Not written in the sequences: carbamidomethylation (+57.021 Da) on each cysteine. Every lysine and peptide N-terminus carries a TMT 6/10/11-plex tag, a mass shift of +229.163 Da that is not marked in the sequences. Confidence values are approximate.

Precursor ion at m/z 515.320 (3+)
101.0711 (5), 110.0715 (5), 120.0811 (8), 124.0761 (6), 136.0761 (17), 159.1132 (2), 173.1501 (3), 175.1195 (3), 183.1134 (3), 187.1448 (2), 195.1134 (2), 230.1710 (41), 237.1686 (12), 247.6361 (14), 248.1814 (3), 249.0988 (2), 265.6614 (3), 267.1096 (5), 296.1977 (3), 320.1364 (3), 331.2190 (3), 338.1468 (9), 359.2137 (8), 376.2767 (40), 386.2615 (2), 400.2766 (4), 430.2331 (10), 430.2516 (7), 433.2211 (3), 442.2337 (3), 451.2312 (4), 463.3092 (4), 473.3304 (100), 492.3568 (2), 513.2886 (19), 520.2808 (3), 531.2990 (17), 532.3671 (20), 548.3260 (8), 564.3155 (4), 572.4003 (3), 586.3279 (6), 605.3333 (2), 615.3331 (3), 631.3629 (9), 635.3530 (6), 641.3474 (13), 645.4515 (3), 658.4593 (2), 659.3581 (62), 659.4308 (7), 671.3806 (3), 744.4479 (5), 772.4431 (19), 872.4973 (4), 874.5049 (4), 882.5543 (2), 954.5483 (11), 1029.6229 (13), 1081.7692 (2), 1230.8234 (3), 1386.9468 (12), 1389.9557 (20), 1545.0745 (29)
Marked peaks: y1 +K at 376.2767, y2 +P at 473.3304, y2++ at 237.1686, y3 +V at 572.4003, y4 +S at 659.4308, b1 +E at 359.2137, b2 +A at 430.2516, b3 +T at 531.2990, b4 +Q at 659.3581, b5 +I at 772.4431, b3-H2O at 513.2886, b4-H2O at 641.3474, b7-H2O at 954.5483, a1 at 331.2190, a4 at 631.3629, a5 at 744.4479, imm Q at 101.0711, whole tag at 230.1710
Call: EATQILSVPK, 99%
Modified residues: only the fixed ones
Elemental formula: C64[13C]8H124N14[15N]2O20
Calculated monoisotopic mass: 1542.9387 Da
Backbone bonds with an ion: 9 of 9
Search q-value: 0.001
Species: Homo sapiens
Observed mass: 1542.938 Da

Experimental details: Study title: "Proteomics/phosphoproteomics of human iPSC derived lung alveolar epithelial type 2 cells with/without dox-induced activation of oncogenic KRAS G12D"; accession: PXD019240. The sample under study is from Homo sapiens. Conditions of this sample: strain: iPSC line with NKX2-1 GFP and SFTPC tdTomato reporters; material: iPSC-derived alveolar epithelial type 2 cells; genotype: doxycycline-inducible KRAS G12D in AAVS1; extract: whole proteome; tmt mix: doxycycline vs vehicle. Peptides were produced with trypsin as the protease. MS/MS acquired on Q Exactive HF-X. Fragment peaks have been charge-reduced to 1+ wherever their charge could be determined.